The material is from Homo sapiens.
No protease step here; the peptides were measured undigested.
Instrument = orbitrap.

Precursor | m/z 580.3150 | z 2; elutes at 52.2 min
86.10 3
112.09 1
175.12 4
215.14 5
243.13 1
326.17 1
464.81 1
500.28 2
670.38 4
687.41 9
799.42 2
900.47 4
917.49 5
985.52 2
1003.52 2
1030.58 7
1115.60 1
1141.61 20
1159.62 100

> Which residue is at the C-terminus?
Arginine, i.e. R.

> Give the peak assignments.
175.12 = y1 +R | 687.41 = y5 | 917.49 = y7 +TE | 1030.58 = y8 +L | 243.13 = b2 +EL | 985.52 = b8 | 500.28 = y3-NH3 | 670.38 = y5-NH3 | 799.42 = y6-NH3 | 900.47 = y7-NH3 | 326.17 = b3-H2O | 215.14 = a2 | 1159.62 = p | 86.10 = Imm-L/I | 112.09 = Imm-R-NH3

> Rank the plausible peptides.
ELTEGIWRR [high]

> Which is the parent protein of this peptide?
FACT complex subunit SSRP1 (SSRP1, Q08945), residues 47 to 55.

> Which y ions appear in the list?
y1, y5, y7 and y8.

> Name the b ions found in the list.
b2 and b8.